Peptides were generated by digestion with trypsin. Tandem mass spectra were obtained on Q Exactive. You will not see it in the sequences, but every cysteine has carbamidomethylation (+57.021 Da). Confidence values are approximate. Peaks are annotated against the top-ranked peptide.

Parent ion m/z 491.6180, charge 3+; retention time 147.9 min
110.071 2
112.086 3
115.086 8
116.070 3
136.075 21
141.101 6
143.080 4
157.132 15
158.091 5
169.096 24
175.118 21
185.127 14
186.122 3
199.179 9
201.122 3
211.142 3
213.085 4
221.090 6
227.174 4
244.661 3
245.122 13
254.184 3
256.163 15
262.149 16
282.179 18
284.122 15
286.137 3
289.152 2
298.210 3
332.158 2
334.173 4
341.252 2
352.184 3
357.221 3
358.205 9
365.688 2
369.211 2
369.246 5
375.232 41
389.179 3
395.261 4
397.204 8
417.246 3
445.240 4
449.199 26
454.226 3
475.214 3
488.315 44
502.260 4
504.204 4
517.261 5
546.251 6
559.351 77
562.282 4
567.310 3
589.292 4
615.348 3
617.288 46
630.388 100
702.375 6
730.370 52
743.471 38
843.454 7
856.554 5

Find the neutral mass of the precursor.
1471.832 Da, calculated as (m/z − 1.00728) × 3.

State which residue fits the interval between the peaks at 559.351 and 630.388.
Peak-to-peak difference 71.037; matches alanine (A), residue mass 71.037.

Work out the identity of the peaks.
112.086 [Imm-R-NH3]; 115.086 [internal AA-CO]; 136.075 [Imm-Y]; 141.101 [internal PA-CO]; 143.080 [internal AA]; 157.132 [internal AI-CO]; 158.091 [y1-NH3]; 169.096 [internal PA]; 175.118 [y1]; 185.127 [internal AI]; 199.179 [internal II-CO]; 201.122 [internal IS]; 213.085 [internal DP]; 221.090 [b2]; 227.174 [internal II]; 244.661 [y4^2]; 245.122 [y2-NH3]; 256.163 [internal IAA]; 262.149 [y2]; 282.179 [internal PAI]; 284.122 [internal DPA]; 286.137 [internal GID]; 298.210 [internal AII]; 334.173 [b3]; 357.221 [y3-H2O]; 358.205 [y3-NH3]; 369.246 [internal AIIA]; 375.232 [y3]; 395.261 [internal PAII]; 397.204 [internal IDPA]; 449.199 [b4]; 488.315 [y4]; 546.251 [b5]; 559.351 [y5]; 589.292 [a6]; 617.288 [b6]; 630.388 [y6]; 702.375 [a7]; 730.370 [b7]; 743.471 [y7]; 843.454 [b8]; 856.554 [y8]

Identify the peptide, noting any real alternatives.
YGIDPAIIAAIISR
Match probability: 90%

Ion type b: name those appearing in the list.
b2, b3, b4, b5, b6, b7 and b8.

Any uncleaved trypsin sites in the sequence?
Missed cleavages: none.

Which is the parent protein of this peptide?
Lysozyme g (LOC115585860, A0A671VMJ6), residues 92 to 105 (shared; other genes: 1).

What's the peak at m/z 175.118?
m/z 175.118 is y1: the last residue (R), charge 1+.